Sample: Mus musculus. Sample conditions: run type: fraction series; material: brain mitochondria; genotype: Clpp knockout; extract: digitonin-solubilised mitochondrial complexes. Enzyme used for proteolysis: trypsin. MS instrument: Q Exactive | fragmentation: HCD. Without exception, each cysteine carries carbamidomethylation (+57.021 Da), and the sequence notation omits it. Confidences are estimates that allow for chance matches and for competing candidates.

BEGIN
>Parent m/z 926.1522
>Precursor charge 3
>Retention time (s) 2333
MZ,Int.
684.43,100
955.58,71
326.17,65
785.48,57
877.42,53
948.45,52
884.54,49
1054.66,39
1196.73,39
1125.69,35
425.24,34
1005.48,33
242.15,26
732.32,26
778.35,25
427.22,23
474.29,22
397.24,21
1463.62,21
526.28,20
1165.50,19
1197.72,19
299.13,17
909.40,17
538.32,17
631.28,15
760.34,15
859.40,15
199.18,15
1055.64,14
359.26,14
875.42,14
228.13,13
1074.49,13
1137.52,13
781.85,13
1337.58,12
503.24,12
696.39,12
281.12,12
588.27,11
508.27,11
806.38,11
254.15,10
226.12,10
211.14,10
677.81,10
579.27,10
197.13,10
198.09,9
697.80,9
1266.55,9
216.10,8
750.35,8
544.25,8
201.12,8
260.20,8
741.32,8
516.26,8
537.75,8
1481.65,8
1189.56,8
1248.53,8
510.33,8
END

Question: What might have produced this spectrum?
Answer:
1) ASFTHSFVAGCTAGSVAAVAVTPLDVLK	99%

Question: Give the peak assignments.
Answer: 260.20 [y2] | 359.26 [y3] | 474.29 [y4] | 684.43 [y6] | 785.48 [y7] | 884.54 [y8] | 955.58 [y9] | 1054.66 [y10] | 1125.69 [y11] | 1196.73 [y12] | 544.25 [b5] | 631.28 [b6] | 778.35 [b7] | 877.42 [b8] | 948.45 [b9] | 1005.48 [b10] | 503.24 [b10^2+] | 1165.50 [b11] | 1266.55 [b12] | 1337.58 [b13] | 697.80 [b14^2+] | 1481.65 [b15] | 741.32 [b15^2+] | 760.34 [b7-H2O] | 859.40 [b8-H2O] | 1248.53 [b12-H2O] | 1463.62 [b15-H2O] | 732.32 [b15-H2O^2+] | 781.85 [b16-H2O^2+] | 516.26 [a5] | 750.35 [a7] | 198.09 [internal AGS-H2O] | 201.12 [internal VT] | 211.14 [internal PL] | 216.10 [internal AGS] | 228.13 [internal VAG] | 242.15 [internal VAA] | 326.17 [internal PLD] | 425.24 [internal PLDV] | 427.22 [internal TPLD] | 538.32 [internal PLDVL]

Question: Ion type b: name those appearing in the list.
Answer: b5, b6, b7, b8, b9, b10, b11, b12, b13, b14 and b15.

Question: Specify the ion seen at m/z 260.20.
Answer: The annotation at m/z 260.20 is y2, which stands for the last 2 residues (LK), charge 1+.

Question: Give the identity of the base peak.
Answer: The signal at m/z 684.43 is annotated y6: the last 6 residues (PLDVLK), charge 1+.

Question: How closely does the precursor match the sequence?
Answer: Taking 926.1495 as the calculated m/z, the error equals +3.0 ppm.